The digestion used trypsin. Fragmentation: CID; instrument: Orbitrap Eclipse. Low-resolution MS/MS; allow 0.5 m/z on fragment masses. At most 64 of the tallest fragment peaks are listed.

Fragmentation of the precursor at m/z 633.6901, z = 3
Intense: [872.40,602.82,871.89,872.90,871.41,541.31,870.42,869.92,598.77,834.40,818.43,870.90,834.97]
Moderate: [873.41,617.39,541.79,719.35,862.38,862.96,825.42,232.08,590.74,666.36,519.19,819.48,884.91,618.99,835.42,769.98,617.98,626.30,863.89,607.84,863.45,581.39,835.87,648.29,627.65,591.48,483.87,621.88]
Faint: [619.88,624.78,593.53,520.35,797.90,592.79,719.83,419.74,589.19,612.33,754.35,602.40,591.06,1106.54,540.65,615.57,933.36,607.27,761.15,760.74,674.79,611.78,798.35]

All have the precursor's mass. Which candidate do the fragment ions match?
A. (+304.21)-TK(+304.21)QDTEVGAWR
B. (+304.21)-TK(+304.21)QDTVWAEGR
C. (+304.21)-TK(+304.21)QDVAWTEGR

C, i.e. (+304.21)-TK(+304.21)QDVAWTEGR.

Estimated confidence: 99%
Peak labels: 541.31 b4++, 834.40 b9++, 818.43 y7, 617.39 b6-H2O++, 719.35 y6, 862.96 b10++, 825.42 b9-H2O++, 232.08 y2, 590.74 b5++, 819.48 y7 M+1, 769.98 b8++, 626.30 b6++, 648.29 y5, 483.87 b3++, 419.74 b2++, 933.36 y8